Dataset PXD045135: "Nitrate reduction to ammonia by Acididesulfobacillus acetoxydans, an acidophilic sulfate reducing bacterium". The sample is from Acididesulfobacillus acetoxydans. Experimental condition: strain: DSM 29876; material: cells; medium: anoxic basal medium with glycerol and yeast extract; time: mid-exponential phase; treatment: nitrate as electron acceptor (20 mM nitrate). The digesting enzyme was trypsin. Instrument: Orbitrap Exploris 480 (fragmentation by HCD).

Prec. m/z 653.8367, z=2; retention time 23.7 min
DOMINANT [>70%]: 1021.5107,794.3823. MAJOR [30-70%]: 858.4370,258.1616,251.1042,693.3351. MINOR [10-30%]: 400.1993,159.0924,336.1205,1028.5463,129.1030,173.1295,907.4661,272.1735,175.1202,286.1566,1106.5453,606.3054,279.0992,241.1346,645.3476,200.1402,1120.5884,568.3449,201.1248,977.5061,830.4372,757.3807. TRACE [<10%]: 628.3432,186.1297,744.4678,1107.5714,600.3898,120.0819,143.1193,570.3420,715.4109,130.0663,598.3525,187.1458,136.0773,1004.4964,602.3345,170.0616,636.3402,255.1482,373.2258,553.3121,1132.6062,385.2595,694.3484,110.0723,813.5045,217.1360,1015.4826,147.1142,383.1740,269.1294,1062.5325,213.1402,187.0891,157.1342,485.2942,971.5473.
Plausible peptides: {"WVNITSGYNPR": "very high"}
Modified residues: none; Monoisotopic mass: 1305.6466 Da; Matched intensity: 45%; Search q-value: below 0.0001; Source protein: 6-hydroxymethylpterin diphosphokinase MptE-like (DEACI_2056, A0A8S0WI92); Residues: 51-61; Species: Acididesulfobacillus acetoxydans; Precursor neutral mass: 1305.659 Da
Interpreted peaks:
imm. Y	136.0773
imm. W	159.0924
y1	175.1202
y2-NH3	255.1482
a2	258.1616
y2	272.1735
b2	286.1566
b3-NH3	383.1740
b3	400.1993
y5	606.3054
y6	693.3351
y7	794.3823
y8	907.4661
y9	1021.5107
y10	1120.5884
Likely also present: DYGITEQDIPR (2+, m/z 653.82): b2 279.0992, b3 336.1205, y3 385.2595, y5 628.3432, y7 858.4370, y9 1028.5463